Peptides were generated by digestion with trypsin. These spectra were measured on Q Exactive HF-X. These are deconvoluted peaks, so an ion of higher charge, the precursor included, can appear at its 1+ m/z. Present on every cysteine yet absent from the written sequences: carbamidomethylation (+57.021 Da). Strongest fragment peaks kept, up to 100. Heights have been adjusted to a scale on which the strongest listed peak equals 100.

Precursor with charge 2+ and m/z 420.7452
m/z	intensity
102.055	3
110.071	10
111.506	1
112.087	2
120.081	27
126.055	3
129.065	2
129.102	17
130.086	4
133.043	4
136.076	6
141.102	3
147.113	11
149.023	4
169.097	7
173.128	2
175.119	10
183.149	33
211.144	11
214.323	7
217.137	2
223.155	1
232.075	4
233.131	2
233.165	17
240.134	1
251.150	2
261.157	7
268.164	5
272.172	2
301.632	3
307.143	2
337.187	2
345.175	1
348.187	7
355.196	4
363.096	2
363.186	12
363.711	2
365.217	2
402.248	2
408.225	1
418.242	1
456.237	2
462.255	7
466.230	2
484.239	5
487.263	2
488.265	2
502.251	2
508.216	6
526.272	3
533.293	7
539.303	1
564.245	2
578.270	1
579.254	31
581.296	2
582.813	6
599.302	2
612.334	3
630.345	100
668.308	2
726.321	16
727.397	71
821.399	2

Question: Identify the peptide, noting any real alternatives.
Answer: LPPAVSEK [almost certain]

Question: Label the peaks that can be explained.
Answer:
| m/z | ion |
|---|---|
| 102.055 | imm. E |
| 129.102 | y1-H2O |
| 130.086 | y1-NH3 |
| 141.102 | int(PA-CO) |
| 147.113 | y1 |
| 169.097 | int(PA) |
| 183.149 | a2 |
| 211.144 | b2 |
| 268.164 | int(PAV) |
| 345.175 | y3-H2O |
| 355.196 | y7-H2O^2 |
| 363.186 | y3 |
| 365.217 | int(PPAV) |
| 462.255 | y4 |
| 484.239 | int(PAVSE) |
| 533.293 | y5 |
| 581.296 | int(PPAVSE) |
| 612.334 | y6-H2O |
| 630.345 | y6 |
| 727.397 | y7 |

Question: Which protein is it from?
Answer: Integrin beta-like protein 1 (itgbl1, Q5M9B3), residues 40 to 47; number of other genes with the same peptide: 1.